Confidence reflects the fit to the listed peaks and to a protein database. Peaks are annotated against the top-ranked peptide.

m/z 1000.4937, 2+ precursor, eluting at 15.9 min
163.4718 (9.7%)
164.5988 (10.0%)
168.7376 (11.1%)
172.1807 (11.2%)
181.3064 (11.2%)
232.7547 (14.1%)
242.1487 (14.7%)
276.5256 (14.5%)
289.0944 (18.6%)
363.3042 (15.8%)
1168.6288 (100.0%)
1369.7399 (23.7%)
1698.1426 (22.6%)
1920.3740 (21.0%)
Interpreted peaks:
ion	m/z
y10	1168.6288
y12	1369.7399
int. C(cam)GA	289.0944
b3	242.1487
Peptide candidates:
1. GAIC(cam)GATSNPSLFYEAITK: 0.60

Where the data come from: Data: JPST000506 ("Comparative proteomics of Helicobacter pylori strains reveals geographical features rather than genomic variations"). Experimental condition: organism: Helicobacter pylori. The enzyme used for digestion was trypsin.